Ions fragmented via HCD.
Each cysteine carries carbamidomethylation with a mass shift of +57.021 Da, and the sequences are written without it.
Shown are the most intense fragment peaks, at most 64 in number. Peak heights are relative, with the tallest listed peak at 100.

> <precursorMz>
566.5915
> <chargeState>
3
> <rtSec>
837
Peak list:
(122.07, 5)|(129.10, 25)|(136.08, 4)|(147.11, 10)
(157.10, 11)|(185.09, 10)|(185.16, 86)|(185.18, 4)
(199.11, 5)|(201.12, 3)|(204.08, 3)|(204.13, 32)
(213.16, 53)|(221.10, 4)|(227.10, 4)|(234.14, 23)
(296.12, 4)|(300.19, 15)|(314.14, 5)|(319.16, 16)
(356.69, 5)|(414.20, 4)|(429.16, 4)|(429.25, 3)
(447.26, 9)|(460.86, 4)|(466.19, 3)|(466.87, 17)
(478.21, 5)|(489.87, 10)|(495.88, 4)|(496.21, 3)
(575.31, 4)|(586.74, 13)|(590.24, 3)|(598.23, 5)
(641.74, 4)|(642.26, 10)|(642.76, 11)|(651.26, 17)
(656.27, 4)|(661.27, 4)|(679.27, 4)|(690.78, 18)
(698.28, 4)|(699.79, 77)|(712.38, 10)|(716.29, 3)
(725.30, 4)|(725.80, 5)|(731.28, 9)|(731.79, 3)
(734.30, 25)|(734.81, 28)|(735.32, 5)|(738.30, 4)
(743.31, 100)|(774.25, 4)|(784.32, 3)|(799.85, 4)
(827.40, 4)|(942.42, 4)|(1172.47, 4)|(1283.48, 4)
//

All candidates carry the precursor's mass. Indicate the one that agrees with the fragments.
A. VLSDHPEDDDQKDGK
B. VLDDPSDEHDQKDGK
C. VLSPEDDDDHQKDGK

C, sequence VLSPEDDDDHQKDGK. b and y ions with a match: 10 for A, 10 for B and 18 for C.

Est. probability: 99%
Peak assignments:
- 129.10: y1-H2O
- 147.11: y1
- 157.10: int(SP-CO)
- 185.09: int(SP)
- 185.16: a2
- 199.11: int(PE-CO)
- 201.12: int(LS)
- 204.13: y2
- 213.16: b2
- 227.10: int(PE)
- 296.12: int(SPE-H2O)
- 300.19: b3
- 314.14: int(SPE)
- 319.16: y3
- 356.69: y6 2+
- 414.20: y7 2+
- 429.16: int(SPED)
- 429.25: y4-H2O
- 447.26: y4
- 466.87: y12 3+
- 575.31: y5
- 586.74: y10 2+
- 642.26: y11-H2O 2+
- 642.76: y11-NH3 2+
- 651.26: y11 2+
- 690.78: y12-H2O 2+
- 699.79: y12 2+
- 712.38: y6
- 734.30: y13-H2O 2+
- 734.81: y13-NH3 2+
- 743.31: y13 2+
- 799.85: y14 2+
- 827.40: y7
- 942.42: y8
- 1172.47: y10